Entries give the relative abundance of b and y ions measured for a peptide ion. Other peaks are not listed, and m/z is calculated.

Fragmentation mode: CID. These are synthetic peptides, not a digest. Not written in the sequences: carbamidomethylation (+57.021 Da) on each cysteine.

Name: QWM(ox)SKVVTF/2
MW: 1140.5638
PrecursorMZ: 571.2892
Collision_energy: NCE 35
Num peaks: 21
166.086 16 y1
267.134 100 y2
297.186 2 y5^2
315.145 8 b2
339.157 1 b5^2
366.202 12 y3
388.692 3 b6^2
414.220 8 y7^2
438.226 6 b7^2
462.181 7 b3
465.271 14 y4
488.750 85 b8^2
507.260 15 y8^2
549.213 42 b4
593.366 8 y5
677.308 5 b5
680.398 22 y6
776.376 9 b6
827.433 16 y7
875.444 51 b7
976.492 13 b8

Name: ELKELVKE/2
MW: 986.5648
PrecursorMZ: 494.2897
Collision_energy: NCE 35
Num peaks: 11
148.060 12 y1
276.155 53 y2
373.226 24 y6^2
375.224 18 y3
420.763 59 b7^2
429.768 100 y7^2
488.308 12 y4
617.350 29 y5
712.424 29 b6
745.445 24 y6
840.519 24 b7

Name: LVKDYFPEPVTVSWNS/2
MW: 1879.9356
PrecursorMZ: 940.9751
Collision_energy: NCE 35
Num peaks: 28
406.172 3 y3
456.282 5 b4
493.204 14 y4
592.273 5 y5
594.819 1 b10^2
619.345 15 b5
693.320 21 y6
738.393 4 b13^2
766.413 83 b6
792.389 2 y7
831.432 7 b14^2
834.899 5 y14^2
863.466 4 b7
884.433 2 y15^2
888.454 20 b15^2
889.441 57 y8
992.509 49 b8
1018.484 3 y9
1115.537 100 y10
1188.630 45 b10
1262.605 24 y11
1289.678 9 b11
1388.746 48 b12
1425.668 2 y12
1475.778 9 b13
1540.695 5 y13
1661.857 4 b14
1668.790 1 y14

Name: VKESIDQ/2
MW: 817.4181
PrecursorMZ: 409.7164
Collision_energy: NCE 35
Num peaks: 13
147.076 46 y1
228.171 62 b2
262.103 89 y2
336.682 10 b6^2
357.213 15 b3
360.182 4 y6^2
375.187 15 y3
444.245 15 b4
462.219 12 y4
557.329 79 b5
591.262 98 y5
672.356 100 b6
719.357 28 y6

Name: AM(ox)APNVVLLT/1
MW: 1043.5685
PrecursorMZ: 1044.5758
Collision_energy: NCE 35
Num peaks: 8
501.213 1 b5
600.281 9 b6
699.349 25 b7
755.466 7 y7
812.433 32 b8
826.503 7 y8
925.518 100 b9
973.539 2 y9

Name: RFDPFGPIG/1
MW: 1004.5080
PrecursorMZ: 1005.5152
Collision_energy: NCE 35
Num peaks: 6
304.177 2 b2
419.204 100 b3
587.319 6 y6
663.325 3 b5
720.346 5 b6
930.483 5 b8

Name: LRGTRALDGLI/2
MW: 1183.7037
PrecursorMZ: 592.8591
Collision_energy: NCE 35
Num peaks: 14
245.186 3 y2
270.192 2 b2
292.685 2 b5^2
328.204 2 b6^2
384.746 2 b7^2
428.262 1 b4
442.259 100 b8^2
470.770 31 b9^2
527.312 29 b10^2
536.317 32 y10^2
584.363 7 b5
915.526 5 y9
940.532 13 b9
1053.616 2 b10

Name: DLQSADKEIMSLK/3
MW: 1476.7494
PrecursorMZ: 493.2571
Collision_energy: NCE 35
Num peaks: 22
229.118 10 b2
260.197 5 y2
296.180 2 y5^2
347.229 4 y3
357.177 4 b3
379.688 3 b7^2
424.749 2 y7^2
444.209 12 b4
478.269 19 y4
482.263 7 y8^2
500.751 2 b9^2
517.781 6 y9^2
561.297 29 y10^2
566.271 9 b10^2
591.353 6 y5
609.787 2 b11^2
625.326 100 y11^2
630.273 16 b6
681.869 2 y12^2
720.396 2 y6
758.368 2 b7
887.411 6 b8

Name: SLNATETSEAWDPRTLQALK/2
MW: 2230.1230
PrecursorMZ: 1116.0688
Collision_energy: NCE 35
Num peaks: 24
616.294 1 b6
717.341 1 b7
804.373 2 b8
872.947 1 y15^2
923.471 1 y16^2
926.578 100 y8
933.416 3 b9
950.955 2 b17^2
958.989 1 y17^2
986.474 7 b18^2
1004.453 4 b10
1016.011 2 y18^2
1041.605 5 y9
1043.016 5 b19^2
1072.553 8 y19^2
1190.532 3 b11
1227.684 2 y10
1298.722 2 y11
1305.559 15 b12
1427.764 2 y12
1514.796 2 y13
1615.844 3 y14
1772.845 1 b16
1900.904 1 b17

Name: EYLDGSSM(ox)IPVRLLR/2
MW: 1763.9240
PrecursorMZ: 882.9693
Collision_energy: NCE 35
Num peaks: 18
401.287 1 y3
433.800 1 y7^2
550.834 2 y9^2
578.246 2 b5
622.861 100 y11^2
680.374 4 y12^2
736.916 21 y13^2
752.310 2 b7
753.509 7 y6
795.913 2 b14^2
818.448 29 y14^2
866.593 8 y7
1012.429 1 b9
1100.661 1 y9
1187.693 3 y10
1244.714 1 y11
1364.651 2 b12
1590.820 8 b14